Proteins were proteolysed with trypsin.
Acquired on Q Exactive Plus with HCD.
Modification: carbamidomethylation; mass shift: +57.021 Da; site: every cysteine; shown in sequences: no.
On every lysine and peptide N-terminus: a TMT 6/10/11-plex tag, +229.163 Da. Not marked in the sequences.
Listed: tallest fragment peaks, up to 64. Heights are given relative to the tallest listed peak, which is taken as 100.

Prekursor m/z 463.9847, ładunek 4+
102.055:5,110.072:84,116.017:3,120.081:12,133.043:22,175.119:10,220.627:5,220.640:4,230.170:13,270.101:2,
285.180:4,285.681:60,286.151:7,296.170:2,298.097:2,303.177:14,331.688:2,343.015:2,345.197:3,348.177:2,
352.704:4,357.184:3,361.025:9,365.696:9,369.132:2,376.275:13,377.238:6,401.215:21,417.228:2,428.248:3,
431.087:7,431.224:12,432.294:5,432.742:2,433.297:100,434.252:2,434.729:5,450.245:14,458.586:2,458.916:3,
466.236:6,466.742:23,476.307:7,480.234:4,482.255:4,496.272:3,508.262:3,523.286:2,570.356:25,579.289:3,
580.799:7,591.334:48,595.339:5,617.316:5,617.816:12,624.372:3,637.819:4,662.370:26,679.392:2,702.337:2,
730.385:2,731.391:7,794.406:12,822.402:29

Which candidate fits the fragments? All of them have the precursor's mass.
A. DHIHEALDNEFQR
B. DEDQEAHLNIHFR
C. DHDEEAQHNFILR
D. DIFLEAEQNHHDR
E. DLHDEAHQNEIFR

Answer: A
A count of matched b and y ions gives 13 for A, 2 for B, 3 for C, 2 for D and 3 for E.

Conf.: very high, 99%
Peak assignments: E immonium at 102.06, H immonium at 110.07, F immonium at 120.08, y1 at 175.12, whole tag at 230.17, y2-17 at 286.15, y2 at 303.18, b1 at 345.20, b5^2 at 431.22, y3 at 450.25, b6^2 at 466.74, b2 at 482.26, b7^2 at 523.29, y4 at 579.29, b8^2 at 580.80, b3 at 595.34, b9^2 at 637.82, b10^2 at 702.34
Further peaks fit a co-eluting peptide: FVDACHGK/3 at m/z 464.59, with y1 at 376.28, y2 at 433.30, b2 at 476.31, y3 at 570.36, b3 at 591.33, b4 at 662.37, y4 at 730.39, b5 at 822.40